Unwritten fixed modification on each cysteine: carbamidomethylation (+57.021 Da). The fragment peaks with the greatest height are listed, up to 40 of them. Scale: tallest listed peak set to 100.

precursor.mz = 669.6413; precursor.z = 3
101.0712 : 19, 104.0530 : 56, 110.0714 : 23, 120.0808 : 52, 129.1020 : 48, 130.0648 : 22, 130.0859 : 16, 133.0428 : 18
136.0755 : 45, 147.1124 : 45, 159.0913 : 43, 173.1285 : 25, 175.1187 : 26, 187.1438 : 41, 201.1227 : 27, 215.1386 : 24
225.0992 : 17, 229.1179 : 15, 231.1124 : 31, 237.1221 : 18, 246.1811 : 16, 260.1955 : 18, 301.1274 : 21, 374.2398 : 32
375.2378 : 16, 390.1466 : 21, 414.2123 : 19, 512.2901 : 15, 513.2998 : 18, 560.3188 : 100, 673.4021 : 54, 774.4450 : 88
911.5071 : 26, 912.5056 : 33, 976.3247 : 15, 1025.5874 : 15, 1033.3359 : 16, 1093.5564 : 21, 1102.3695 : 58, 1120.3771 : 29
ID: (-17.03)-QFMCSHSDGSLTLWNLK
Reliability: secure
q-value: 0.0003
Precursor neutral mass: 2005.902 Da
Order not fixed by the main ion series: Q1-M3, C4-D8
Matched peaks: 101.0712 (imm. Q), 104.0530 (imm. M), 110.0714 (imm. H), 120.0808 (imm. F), 129.1020 (y1-18), 130.0859 (y1-17), 133.0428 (imm. C(cam)), 147.1124 (y1), 159.0913 (imm. W), 173.1285 (int SL-28), 187.1438 (int LT-28), 201.1227 (int SL), 215.1386 (int LT), 225.0992 (int SH), 231.1124 (a2), 260.1955 (y2), 301.1274 (int WN), 374.2398 (y3), 375.2378 (y3 13C), 390.1466 (b3), 414.2123 (int LWN), 560.3188 (y4), 673.4021 (y5), 774.4450 (y6), 976.3247 (b8), 1033.3359 (b9), 1102.3695 (b10-18), 1120.3771 (b10)

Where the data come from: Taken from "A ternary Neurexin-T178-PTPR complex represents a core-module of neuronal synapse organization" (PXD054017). The study's record names Mus musculus and Rattus norvegicus. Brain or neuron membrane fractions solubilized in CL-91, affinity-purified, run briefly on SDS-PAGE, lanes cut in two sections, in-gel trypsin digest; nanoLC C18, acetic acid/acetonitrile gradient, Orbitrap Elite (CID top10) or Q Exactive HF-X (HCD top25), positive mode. Experimental condition: material: brain membrane fraction; treatment: none (input membranes); method: Q Exactive HF-X, HCD top25. Digest: trypsin. Peptides were fragmented with HCD.